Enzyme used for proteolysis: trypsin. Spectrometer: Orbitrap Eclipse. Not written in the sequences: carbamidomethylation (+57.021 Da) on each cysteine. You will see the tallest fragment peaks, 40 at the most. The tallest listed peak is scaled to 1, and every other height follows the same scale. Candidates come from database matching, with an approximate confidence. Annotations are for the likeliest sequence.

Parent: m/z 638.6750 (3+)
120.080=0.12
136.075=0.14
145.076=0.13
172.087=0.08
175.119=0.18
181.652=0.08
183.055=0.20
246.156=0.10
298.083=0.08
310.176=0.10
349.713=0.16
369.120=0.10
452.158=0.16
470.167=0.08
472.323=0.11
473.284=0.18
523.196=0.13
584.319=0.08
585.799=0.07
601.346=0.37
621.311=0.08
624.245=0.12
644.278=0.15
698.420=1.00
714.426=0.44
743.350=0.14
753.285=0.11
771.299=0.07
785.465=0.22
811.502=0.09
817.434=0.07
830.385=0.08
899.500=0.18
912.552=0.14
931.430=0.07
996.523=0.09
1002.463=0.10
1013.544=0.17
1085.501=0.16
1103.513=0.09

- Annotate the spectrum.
  y1 +R at 175.119, y2 +A at 246.156, y4 +LL at 472.323, y6 +PE at 698.420, y6 2+ at 349.713, y7 +L at 811.502, y8 +T at 912.552, b3 2+ +ERG at 172.087, b5 +WD at 644.278, b6 +V at 743.350, b7 +S at 830.385, b8 +T at 931.430, b9 +A at 1002.463, b10 +T at 1103.513, b10-H2O at 1085.501

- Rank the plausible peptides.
  ERGWDVSTATLPELLAR (confident)